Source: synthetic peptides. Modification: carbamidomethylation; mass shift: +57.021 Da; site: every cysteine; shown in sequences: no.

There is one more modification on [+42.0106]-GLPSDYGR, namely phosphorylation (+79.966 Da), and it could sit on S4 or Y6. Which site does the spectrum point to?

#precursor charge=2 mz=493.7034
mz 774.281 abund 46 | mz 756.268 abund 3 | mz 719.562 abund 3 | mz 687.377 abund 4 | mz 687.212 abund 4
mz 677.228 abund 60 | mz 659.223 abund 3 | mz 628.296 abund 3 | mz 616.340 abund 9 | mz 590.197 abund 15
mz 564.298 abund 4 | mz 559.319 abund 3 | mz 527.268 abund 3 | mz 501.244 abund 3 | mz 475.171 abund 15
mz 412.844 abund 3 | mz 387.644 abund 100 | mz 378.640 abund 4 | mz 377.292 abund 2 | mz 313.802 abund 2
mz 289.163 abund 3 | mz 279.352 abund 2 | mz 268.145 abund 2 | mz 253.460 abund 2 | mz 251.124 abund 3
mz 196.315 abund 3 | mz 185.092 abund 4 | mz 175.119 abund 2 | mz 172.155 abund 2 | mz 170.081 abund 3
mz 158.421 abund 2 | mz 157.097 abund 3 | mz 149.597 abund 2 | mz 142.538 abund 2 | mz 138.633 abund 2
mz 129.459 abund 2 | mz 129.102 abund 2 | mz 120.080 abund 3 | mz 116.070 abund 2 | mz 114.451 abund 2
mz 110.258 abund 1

Y6 carries the modification: [+42.0106]-GLPSDY[+79.9663]GR. Checked against y3 at 475.171 and y4 at 590.197: Y6 fits, no fit for S4.

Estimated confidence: 0.99
Ions assigned:
157.097	int(PS-CO)
175.119	y1
185.092	int(PS)
378.640	y6-H2O(2+)
387.644	y6(2+)
475.171	y3
590.197	y4
659.223	y5-H2O
677.228	y5
756.268	y6-H2O
774.281	y6